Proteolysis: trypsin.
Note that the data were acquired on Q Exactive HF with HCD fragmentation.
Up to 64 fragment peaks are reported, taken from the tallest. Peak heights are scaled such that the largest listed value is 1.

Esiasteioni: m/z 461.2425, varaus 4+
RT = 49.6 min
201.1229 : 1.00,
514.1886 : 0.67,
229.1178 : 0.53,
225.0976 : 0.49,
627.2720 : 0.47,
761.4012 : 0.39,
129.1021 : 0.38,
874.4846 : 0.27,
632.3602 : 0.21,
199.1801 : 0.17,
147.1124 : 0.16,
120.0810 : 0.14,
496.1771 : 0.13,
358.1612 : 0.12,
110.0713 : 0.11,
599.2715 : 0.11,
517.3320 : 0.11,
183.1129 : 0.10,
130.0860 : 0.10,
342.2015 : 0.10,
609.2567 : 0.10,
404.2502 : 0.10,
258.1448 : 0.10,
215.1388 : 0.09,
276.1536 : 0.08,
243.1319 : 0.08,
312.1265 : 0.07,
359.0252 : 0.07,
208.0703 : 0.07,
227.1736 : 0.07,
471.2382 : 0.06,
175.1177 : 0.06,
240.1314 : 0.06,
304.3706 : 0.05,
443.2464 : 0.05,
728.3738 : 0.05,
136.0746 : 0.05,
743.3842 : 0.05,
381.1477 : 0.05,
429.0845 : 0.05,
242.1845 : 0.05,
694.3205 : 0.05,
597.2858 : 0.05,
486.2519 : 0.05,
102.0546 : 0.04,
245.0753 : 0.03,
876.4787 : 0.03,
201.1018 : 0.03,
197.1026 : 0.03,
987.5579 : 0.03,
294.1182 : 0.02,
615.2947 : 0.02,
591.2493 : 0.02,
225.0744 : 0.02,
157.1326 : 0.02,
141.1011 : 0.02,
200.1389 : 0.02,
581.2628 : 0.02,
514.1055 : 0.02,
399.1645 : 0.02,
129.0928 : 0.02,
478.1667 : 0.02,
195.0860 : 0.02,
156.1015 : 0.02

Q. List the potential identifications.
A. SHSSDILDLLEDLKEK
ID confidence: 99%

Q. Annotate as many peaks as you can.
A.
102.0546: imm(E)
110.0713: imm(H)
129.1021: y1-H2O
130.0860: y1-NH3
147.1124: y1
197.1026: a2
199.1801: int IL-CO
201.1229: int DI-CO
215.1388: int LE-CO
225.0976: b2
227.1736: int IL
229.1178: int DI
242.1845: int LK
243.1319: int LE
245.0753: int ED
258.1448: y2-H2O
276.1536: y2
294.1182: b3-H2O
312.1265: b3
342.2015: int DIL
358.1612: int LED
381.1477: b4-H2O
399.1645: b4
404.2502: y3
486.2519: int EDLK
496.1771: b5-H2O
514.1886: b5
517.3320: y4
609.2567: b6-H2O
627.2720: b6
632.3602: y5
743.3842: y6-H2O
761.4012: y6
874.4846: y7

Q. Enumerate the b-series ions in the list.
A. b2, b3, b4, b5 and b6.

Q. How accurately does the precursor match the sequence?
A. That is an error of -0.5 ppm, since the calculated m/z is 461.2427.

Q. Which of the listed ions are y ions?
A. y1, y2, y3, y4, y5, y6 and y7.